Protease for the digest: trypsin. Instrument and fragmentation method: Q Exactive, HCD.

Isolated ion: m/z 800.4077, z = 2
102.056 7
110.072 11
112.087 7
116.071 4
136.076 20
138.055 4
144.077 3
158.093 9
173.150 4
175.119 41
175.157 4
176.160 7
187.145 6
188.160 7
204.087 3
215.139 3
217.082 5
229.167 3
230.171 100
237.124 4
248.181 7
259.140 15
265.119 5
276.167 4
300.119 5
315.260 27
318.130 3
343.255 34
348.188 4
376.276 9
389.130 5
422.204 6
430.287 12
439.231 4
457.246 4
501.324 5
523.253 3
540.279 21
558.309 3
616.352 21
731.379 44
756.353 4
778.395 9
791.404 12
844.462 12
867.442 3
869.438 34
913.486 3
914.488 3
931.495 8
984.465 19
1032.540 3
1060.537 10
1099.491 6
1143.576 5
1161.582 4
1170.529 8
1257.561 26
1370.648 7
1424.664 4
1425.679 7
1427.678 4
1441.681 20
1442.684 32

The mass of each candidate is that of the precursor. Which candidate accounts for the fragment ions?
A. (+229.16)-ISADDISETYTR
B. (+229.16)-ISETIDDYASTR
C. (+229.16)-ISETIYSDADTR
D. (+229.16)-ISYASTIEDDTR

Option A. Matched b and y ions: 19 for A, 7 for B, 7 for C and 7 for D.

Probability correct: 99%
Peak labels: 102.056 imm(E), 112.087 imm(R-NH3), 136.076 imm(Y), 158.093 y1-NH3, 175.119 y1, 217.082 int(SE), 230.171 whole tag, 237.124 int(TY-CO), 259.140 y2-NH3, 265.119 int(TY), 276.167 y2, 300.119 int(SET-H2O), 315.260 a1, 318.130 int(SET), 343.255 b1, 389.130 int(SADD), 422.204 y3-NH3, 430.287 b2, 439.231 y3, 501.324 b3, 523.253 y4-NH3, 540.279 y4, 616.352 b4, 731.379 b5, 756.353 y6, 791.404 prec-H2O 2+, 844.462 b6, 869.438 y7, 913.486 b7-H2O, 931.495 b7, 984.465 y8, 1032.540 a8, 1060.537 b8, 1099.491 y9, 1143.576 b9-H2O, 1161.582 b9, 1170.529 y10, 1257.561 y11